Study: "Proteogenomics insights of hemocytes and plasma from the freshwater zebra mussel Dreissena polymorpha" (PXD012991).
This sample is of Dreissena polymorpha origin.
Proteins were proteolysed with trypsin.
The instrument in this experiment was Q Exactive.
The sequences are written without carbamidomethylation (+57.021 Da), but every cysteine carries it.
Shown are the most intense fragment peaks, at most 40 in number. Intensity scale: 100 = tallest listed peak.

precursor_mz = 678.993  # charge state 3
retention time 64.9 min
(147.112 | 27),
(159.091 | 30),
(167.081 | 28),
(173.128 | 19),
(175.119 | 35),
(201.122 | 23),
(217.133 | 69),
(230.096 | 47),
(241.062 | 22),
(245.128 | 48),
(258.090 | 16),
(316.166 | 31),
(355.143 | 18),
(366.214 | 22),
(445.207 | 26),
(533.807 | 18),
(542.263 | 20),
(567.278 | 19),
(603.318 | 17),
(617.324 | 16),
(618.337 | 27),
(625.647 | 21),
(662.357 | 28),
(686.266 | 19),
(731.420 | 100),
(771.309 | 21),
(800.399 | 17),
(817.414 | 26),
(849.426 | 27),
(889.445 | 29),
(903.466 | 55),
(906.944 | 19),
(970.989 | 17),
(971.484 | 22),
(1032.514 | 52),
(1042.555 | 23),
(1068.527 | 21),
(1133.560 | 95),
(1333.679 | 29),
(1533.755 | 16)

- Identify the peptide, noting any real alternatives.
  CPPFAESITEGDIRWEK - 0.99

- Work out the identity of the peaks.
  y1: 147.112
Imm-W: 159.091
internal-SI-CO: 173.128
internal-SI: 201.122
internal-PF-CO: 217.133
a2: 230.096
internal-PF: 245.128
b2: 258.090
internal-PFA: 316.166
b3: 355.143
y5^2: 366.214
y3-NH3: 445.207
internal-PPFAE: 542.263
y9^2: 567.278
y4: 618.337
y16^3: 625.647
y5: 731.420
b7-H2O: 771.309
y15^2: 889.445
y7: 903.466
y8: 1032.514
y9: 1133.560
y11: 1333.679
y13: 1533.755